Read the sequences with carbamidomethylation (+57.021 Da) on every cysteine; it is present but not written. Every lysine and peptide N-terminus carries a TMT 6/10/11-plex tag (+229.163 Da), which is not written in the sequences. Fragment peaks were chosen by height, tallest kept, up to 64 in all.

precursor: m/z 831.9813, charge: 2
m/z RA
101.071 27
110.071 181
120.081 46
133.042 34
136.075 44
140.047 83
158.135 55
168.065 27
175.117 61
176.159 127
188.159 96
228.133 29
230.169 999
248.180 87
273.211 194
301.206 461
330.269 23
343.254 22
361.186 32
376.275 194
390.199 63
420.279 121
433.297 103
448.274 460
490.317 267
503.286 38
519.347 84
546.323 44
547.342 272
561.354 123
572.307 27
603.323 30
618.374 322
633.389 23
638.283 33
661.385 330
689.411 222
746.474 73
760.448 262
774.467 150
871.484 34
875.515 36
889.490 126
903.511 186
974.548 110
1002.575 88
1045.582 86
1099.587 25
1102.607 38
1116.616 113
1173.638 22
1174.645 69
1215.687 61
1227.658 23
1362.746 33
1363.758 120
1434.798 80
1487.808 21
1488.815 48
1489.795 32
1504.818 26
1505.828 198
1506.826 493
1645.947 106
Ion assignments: 230.169 whole tag, 301.206 b1, 448.274 b2, 661.385 b4, 618.374 y5, 547.342 b3, 490.317 y3, 760.448 y7, 689.411 y6, 273.211 a1, 376.275 y1, 903.511 b6, 774.467 b5, 889.490 y8, 561.354 y4, 420.279 a2, 1116.616 y10, 974.548 b7, 433.297 y2, 1002.575 y9, 1045.582 b8, 519.347 a3, 746.474 a5, 1215.687 y11, 120.081 imm(F), 1102.607 b9, 875.515 a6, 871.484 y8-18, 1362.746 y12, 361.186 internal FVN, 228.133 internal NL, 1099.587 y10-17, 633.389 a4, 1173.638 b10
Match: AFVNLEAAGAGGK
Confidence: 99%
Other possibilities: -
PTMs: only the fixed ones
Precursor error: -1.6 ppm
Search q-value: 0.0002
From protein: Endoplasmic reticulum metallopeptidase 1 (NEMVEDRAFT_v1g238593, A7RIR1)
Protein positions: 246-258
Protein's organism: Nematostella vectensis

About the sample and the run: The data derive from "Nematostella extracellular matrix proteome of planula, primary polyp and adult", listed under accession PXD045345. Taxon: Nematostella vectensis. Conditions of this sample: material: decellularized mesoglea (extracellular matrix). Enzyme: trypsin. Recorded on Q Exactive.